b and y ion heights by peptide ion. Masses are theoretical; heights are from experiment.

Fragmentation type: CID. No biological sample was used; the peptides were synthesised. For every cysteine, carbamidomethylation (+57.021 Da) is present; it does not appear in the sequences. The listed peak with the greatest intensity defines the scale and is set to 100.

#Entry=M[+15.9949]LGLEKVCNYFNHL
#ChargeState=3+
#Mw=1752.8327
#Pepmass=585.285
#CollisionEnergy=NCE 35
m/z|I(rel)|ion
261.127|7.48|b2
265.640|0.49|y4²⁺
269.161|1.19|y2
318.148|3.60|b3
347.171|0.48|y5²⁺
383.204|2.06|y3
394.223|0.38|b7²⁺
404.193|1.04|y6²⁺
431.232|3.36|b4
474.238|1.81|b8²⁺
484.208|2.81|y7²⁺
530.272|7.33|y4
531.260|2.62|b9²⁺
533.742|1.29|y8²⁺
560.275|5.75|b5
597.790|4.33|y9²⁺
612.791|2.18|b10²⁺
662.311|17.30|y10²⁺
686.325|0.66|b11²⁺
688.370|0.69|b6
693.336|3.15|y5
718.853|12.32|y11²⁺
743.347|1.17|b12²⁺
747.364|100.00|y12²⁺
787.438|1.05|b7
803.906|5.57|y13²⁺
807.378|2.64|y6
811.876|1.87|b13²⁺
947.469|0.69|b8
967.409|1.53|y7
1061.512|0.18|b9
1066.477|0.46|y8
1194.572|0.13|y9

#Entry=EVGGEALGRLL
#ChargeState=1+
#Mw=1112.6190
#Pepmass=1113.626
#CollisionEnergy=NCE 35
m/z|I(rel)|ion
343.161|0.56|b4
401.287|1.18|y3
458.309|2.69|y4
472.204|0.43|b5
543.241|2.07|b6
571.393|3.40|y5
642.430|56.40|y6
656.325|3.51|b7
713.346|1.19|b8
771.472|3.05|y7
828.494|5.14|y8
869.448|52.69|b9
885.515|13.64|y9
982.532|36.62|b10
984.584|100.00|y10

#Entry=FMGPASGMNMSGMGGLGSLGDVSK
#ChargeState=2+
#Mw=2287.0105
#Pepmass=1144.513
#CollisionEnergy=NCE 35
m/z|I(rel)|ion
333.213|1.75|y3
336.138|0.27|b3
433.190|0.34|b4
448.240|1.79|y4
504.228|3.47|b5
505.262|11.43|y5
589.298|0.05|y13²⁺
591.260|2.41|b6
618.346|7.18|y6
632.814|0.43|y14²⁺
648.281|2.13|b7
698.334|0.11|y15²⁺
705.378|9.01|y7
755.355|0.34|y16²⁺
762.399|32.08|y8
779.321|4.16|b8
820.876|0.65|y17²⁺
849.386|0.78|y18²⁺
875.483|10.86|y9
893.364|6.77|b9
928.421|1.46|y20²⁺
932.505|16.15|y10
976.947|40.11|y21²⁺
989.526|56.15|y11
1005.458|100.00|y22²⁺
1024.405|11.01|b10
1070.978|5.97|y23²⁺
1111.437|9.30|b11
1120.567|14.55|y12
1168.458|2.49|b12
1177.588|39.94|y13
1264.620|54.93|y14
1299.499|14.49|b13
1356.520|5.17|b14
1395.661|26.27|y15
1413.542|3.18|b15
1509.704|42.92|y16
1526.626|16.61|b16
1583.647|4.77|b17
1640.744|10.86|y17
1670.679|4.65|b18
1697.766|35.82|y18
1783.763|9.92|b19
1784.798|30.91|y19
1840.785|2.54|b20
1855.835|2.95|y20
1952.887|0.87|y21
1955.812|8.90|b21

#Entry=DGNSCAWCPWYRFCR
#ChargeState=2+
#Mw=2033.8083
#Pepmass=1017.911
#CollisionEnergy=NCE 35
m/z|I(rel)|ion
287.099|2.98|b3
335.150|16.58|y2
374.131|14.48|b4
482.218|76.90|y3
534.161|6.38|b5
605.198|11.56|b6
622.776|33.79|y8²⁺
638.319|25.46|y4
715.816|54.88|y9²⁺
751.334|91.46|y10²⁺
777.306|6.31|b12²⁺
791.278|38.33|b7
801.382|25.27|y5
831.350|76.37|y11²⁺
874.866|100.00|y12²⁺
930.856|17.92|b14²⁺
931.887|30.25|y13²⁺
987.462|79.15|y6
1048.361|2.98|b9
1084.515|76.86|y7
1244.545|26.88|y8
1397.504|19.62|b11
1430.625|10.46|y9
1553.605|34.84|b12
1700.673|16.04|b13
1860.704|44.73|b14
1862.767|5.91|y13

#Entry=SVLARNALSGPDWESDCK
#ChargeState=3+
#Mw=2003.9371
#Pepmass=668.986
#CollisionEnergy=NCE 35
m/z|I(rel)|ion
187.108|0.05|b2
211.589|0.15|y3²⁺
255.105|1.18|y4²⁺
264.169|0.23|b5²⁺
300.192|2.58|b3
307.143|7.99|y2
321.190|0.46|b6²⁺
356.709|5.57|b7²⁺
371.229|1.76|b4
412.666|3.24|y6²⁺
413.251|11.38|b8²⁺
422.170|5.03|y3
456.767|7.94|b9²⁺
470.179|1.79|y7²⁺
485.277|9.72|b10²⁺
509.202|21.55|y4
518.706|35.16|y8²⁺
527.330|3.92|b5
533.804|1.68|b11²⁺
547.216|57.08|y9²⁺
590.732|60.64|y10²⁺
591.317|60.64|b12²⁺
638.245|24.40|y5
641.373|7.85|b6
647.274|21.19|y11²⁺
682.793|2.24|y12²⁺
684.357|16.22|b13²⁺
712.410|12.87|b7
739.814|12.29|y13²⁺
748.878|25.15|b14²⁺
792.394|8.97|b15²⁺
817.865|6.71|y14²⁺
824.324|22.91|y6
825.494|35.72|b8
849.908|9.36|b16²⁺
853.384|18.41|y15²⁺
909.926|100.00|y16²⁺
912.526|26.78|b9
929.923|6.75|b17²⁺
939.351|4.01|y7
959.460|0.78|y17²⁺
969.548|23.17|b10
1036.404|27.88|y8
1066.600|0.25|b11
1093.426|14.79|y9
1180.458|23.66|y10
1181.627|10.79|b12
1293.542|1.00|y11
1367.707|0.31|b13

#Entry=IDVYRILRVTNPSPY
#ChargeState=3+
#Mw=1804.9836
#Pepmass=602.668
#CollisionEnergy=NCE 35
m/z|I(rel)|ion
182.081|0.42|y1
229.118|0.21|b2
279.134|100.00|y2
324.179|0.07|b5²⁺
328.187|0.08|b3
366.166|0.81|y3
437.263|0.20|b7²⁺
463.219|4.92|y4
467.243|0.05|y8²⁺
491.250|0.05|b4
515.314|1.00|b8²⁺
564.848|0.42|b9²⁺
577.262|1.32|y5
580.327|0.18|y10²⁺
615.372|4.56|b10²⁺
647.351|0.02|b5
658.378|0.10|y11²⁺
672.393|18.23|b11²⁺
678.309|0.10|y6
720.920|2.04|b12²⁺
739.909|0.74|y12²⁺
760.435|0.12|b6
777.378|0.59|y7
789.444|2.73|y13²⁺
812.962|0.72|b14²⁺
846.957|0.41|y14²⁺
873.519|0.05|b7
933.479|0.04|y8
1046.563|0.02|y9

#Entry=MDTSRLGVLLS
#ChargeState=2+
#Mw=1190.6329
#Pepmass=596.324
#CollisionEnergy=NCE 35
m/z|I(rel)|ion
219.134|6.83|y2
247.075|1.87|b2
332.218|6.38|y3
348.122|1.26|b3
379.250|0.14|y7²⁺
381.184|0.06|b7²⁺
431.286|3.77|y4
435.154|0.43|b4
473.290|7.89|y9²⁺
487.260|36.28|b9²⁺
488.308|4.06|y5
530.803|2.37|y10²⁺
543.802|100.00|b10²⁺
591.255|1.27|b5
601.392|0.16|y6
704.340|8.70|b6
757.493|1.19|y7
761.361|3.48|b7
844.525|1.83|y8
860.429|30.96|b8
945.573|4.25|y9
973.514|31.47|b9
1060.600|1.58|y10
1086.598|1.05|b10

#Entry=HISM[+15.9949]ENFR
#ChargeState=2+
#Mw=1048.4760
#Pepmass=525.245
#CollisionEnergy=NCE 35
m/z|I(rel)|ion
175.119|1.51|y1
243.112|0.13|b4²⁺
251.150|38.89|b2
307.634|0.26|b5²⁺
322.187|1.30|y2
338.182|1.04|b3
356.658|0.27|y5²⁺
364.655|0.16|b6²⁺
400.174|2.10|y6²⁺
436.230|3.72|y3
438.189|0.37|b7²⁺
456.716|3.17|y7²⁺
485.218|5.86|b4
565.273|2.33|y4
614.260|2.86|b5
712.308|3.58|y5
728.303|1.16|b6
799.340|100.00|y6
875.372|1.92|b7
912.424|15.94|y7

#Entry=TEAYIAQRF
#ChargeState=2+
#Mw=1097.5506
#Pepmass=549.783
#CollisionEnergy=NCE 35
m/z|I(rel)|ion
166.086|1.76|y1
231.098|41.58|b2
261.145|0.06|y4²⁺
302.135|31.74|b3
317.687|0.79|y5²⁺
322.187|16.87|y2
399.219|0.90|y6²⁺
434.737|6.96|y7²⁺
450.246|27.27|y3
465.198|36.57|b4
467.243|63.72|b8²⁺
499.259|1.12|y8²⁺
521.283|100.00|y4
578.282|29.22|b5
634.367|62.60|y5
649.319|11.64|b6
777.378|5.34|b7
797.430|35.99|y6
868.468|75.49|y7
933.479|5.59|b8
997.510|0.30|y8

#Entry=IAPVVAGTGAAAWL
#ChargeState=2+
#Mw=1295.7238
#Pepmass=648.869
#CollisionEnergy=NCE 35
m/z|I(rel)|ion
185.128|0.66|b2
282.181|3.09|b3
318.181|22.86|y2
381.250|20.57|b4
389.218|6.87|y3
460.255|9.13|y4
480.318|70.90|b5
531.293|3.67|y5
551.355|54.00|b6
588.314|21.95|y6
608.377|9.14|b7
689.362|5.62|y7
709.424|25.20|b8
746.383|49.58|y8
766.446|3.95|b9
817.420|100.00|y9
837.483|13.28|b10
908.520|15.86|b11
916.489|46.80|y10
979.557|62.94|b12
1015.557|6.91|y11
1112.610|1.66|y12
1165.636|13.01|b13
1183.647|0.90|y13

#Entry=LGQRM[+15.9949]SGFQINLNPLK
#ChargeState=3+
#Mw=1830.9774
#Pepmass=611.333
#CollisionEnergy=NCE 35
m/z|I(rel)|ion
171.113|0.09|b2
179.128|0.07|y3²⁺
228.140|2.36|b4²⁺
236.150|0.39|y4²⁺
260.197|3.41|y2
299.171|1.74|b3
301.658|1.02|b5²⁺
345.174|2.14|b6²⁺
349.713|1.93|y6²⁺
357.250|22.66|y3
373.684|3.43|b7²⁺
406.255|0.23|y7²⁺
447.219|16.09|b8²⁺
470.285|9.87|y8²⁺
471.293|33.01|y4
511.248|79.15|b9²⁺
543.819|12.68|y9²⁺
567.790|65.09|b10²⁺
572.330|1.57|y10²⁺
584.377|43.65|y5
602.308|35.91|b5
615.846|1.15|y11²⁺
624.811|21.83|b11²⁺
681.353|39.58|b12²⁺
689.340|5.84|b6
689.363|5.84|y12²⁺
698.420|100.00|y6
738.375|39.16|b13²⁺
746.361|11.43|b7
767.414|9.88|y13²⁺
786.901|7.12|b14²⁺
811.504|87.26|y7
831.443|12.72|y14²⁺
843.443|22.75|b15²⁺
859.954|8.47|y15²⁺
893.430|21.68|b8
939.562|25.95|y8
1021.488|14.00|b9
1086.631|3.07|y9
1134.572|2.22|b10
1143.652|0.71|y10
1230.684|0.59|y11
1248.615|0.09|b11
1361.699|0.27|b12

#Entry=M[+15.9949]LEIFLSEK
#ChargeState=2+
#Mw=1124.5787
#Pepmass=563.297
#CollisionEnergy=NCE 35
m/z|I(rel)|ion
238.639|0.20|y4²⁺
261.127|30.15|b2
276.155|7.51|y2
312.174|5.27|y5²⁺
363.187|100.00|y3
390.169|41.46|b3
433.237|1.06|y7²⁺
476.271|39.58|y4
503.253|24.30|b4
623.340|52.69|y5
650.322|23.03|b5
736.424|58.01|y6
763.406|65.67|b6
850.438|7.31|b7
865.467|79.25|y7
978.551|14.05|y8
979.480|16.80|b8

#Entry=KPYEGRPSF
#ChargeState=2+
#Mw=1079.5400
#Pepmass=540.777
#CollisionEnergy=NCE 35
m/z|I(rel)|ion
166.086|0.99|y1
226.155|14.50|b2
253.118|0.75|y2
350.171|7.63|y3
366.195|0.52|b6²⁺
389.218|2.68|b3
414.722|0.96|b7²⁺
428.203|3.15|y7²⁺
458.238|9.91|b8²⁺
476.730|100.00|y8²⁺
506.272|2.19|y4
518.261|5.27|b4
563.294|25.66|y5
575.282|0.47|b5
692.336|37.84|y6
731.383|7.59|b6
828.436|0.04|b7
855.400|53.17|y7
915.468|0.37|b8
952.452|80.71|y8